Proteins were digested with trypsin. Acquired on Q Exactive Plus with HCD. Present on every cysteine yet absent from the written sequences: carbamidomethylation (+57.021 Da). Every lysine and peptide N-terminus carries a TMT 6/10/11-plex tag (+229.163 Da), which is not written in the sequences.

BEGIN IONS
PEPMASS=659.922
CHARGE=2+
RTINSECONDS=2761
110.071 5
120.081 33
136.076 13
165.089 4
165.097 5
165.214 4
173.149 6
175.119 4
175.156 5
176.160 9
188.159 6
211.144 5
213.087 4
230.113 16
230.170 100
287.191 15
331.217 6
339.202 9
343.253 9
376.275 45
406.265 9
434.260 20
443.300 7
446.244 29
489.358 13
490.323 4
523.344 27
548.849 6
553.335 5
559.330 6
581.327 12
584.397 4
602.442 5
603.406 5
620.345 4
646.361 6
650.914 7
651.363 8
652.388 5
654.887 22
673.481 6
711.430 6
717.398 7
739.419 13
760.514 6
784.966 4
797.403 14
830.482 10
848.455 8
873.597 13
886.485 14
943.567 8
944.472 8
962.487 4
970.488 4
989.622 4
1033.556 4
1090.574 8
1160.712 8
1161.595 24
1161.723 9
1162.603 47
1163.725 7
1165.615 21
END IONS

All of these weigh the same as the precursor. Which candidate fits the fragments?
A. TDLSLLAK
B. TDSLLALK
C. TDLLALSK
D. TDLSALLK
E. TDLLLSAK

D; TDLSALLK.

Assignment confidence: 99%
Fragment annotation: cleaved tag (230.170), b1 (331.217), y1 (376.275), b2 (446.244), y2 (489.358), b3 (559.330), y3 (602.442), b4 (646.361), precursor-H2O^2 (650.914), y4 (673.481), b5 (717.398), y5 (760.514), b6 (830.482), y6 (873.597), b7 (943.567)
Likely co-fragmented peptide: GFFSEFK (2+, m/z 660.37): b2 (434.260), y2 (523.344), b3 (581.327), y3 (652.388), y4 (739.419), b5 (797.403), y5 (886.485), b6 (944.472), y6 (1033.556)